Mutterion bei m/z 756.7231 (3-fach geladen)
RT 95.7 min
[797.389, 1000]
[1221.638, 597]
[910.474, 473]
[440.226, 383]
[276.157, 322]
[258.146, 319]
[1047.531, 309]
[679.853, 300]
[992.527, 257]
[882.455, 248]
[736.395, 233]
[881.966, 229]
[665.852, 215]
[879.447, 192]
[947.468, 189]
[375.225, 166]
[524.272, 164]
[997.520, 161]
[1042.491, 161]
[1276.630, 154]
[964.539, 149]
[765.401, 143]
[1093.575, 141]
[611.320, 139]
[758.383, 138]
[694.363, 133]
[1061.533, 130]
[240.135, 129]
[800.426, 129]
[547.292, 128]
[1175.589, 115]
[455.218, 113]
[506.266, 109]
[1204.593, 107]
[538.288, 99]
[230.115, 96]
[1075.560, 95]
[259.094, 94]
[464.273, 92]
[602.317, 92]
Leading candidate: RVAHTEAGGITQHIGAYMVEK
Match probability: 0.99
Elemental formula: C98H158N30O30S; Calculated monoisotopic mass: 2267.1481 Da; Precursor mass error: -0.3 ppm; Explained intensity: 84%; Cleavages seen: 14 of 20; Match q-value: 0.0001; Protein's organism: Helicobacter pylori; Order taken from the database: R1-H4, T5-E6, G15-A16
What each peak is: 230.115 -> internal TQ, 258.146 -> y2-H2O, 276.157 -> y2, 375.225 -> y3, 440.226 -> b9++, 464.273 -> b4, 506.266 -> y4, 524.272 -> y9++, 538.288 -> b11-H2O++, 547.292 -> b11++, 602.317 -> b12-H2O++, 611.320 -> b12++, 679.853 -> b13++, 694.363 -> b6, 736.395 -> b14++, 765.401 -> b7, 797.389 -> y7, 800.426 -> b16++, 879.447 -> b9, 881.966 -> b17++, 910.474 -> y8, 947.468 -> b18++, 964.539 -> a10, 992.527 -> b10, 1047.531 -> y9, 1061.533 -> b20++, 1075.560 -> b11-H2O, 1093.575 -> b11, 1175.589 -> y10, 1221.638 -> b12, 1276.630 -> y11

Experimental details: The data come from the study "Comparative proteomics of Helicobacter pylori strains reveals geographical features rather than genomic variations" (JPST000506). Sample conditions: organism: Helicobacter pylori. Protein digestion was performed with trypsin.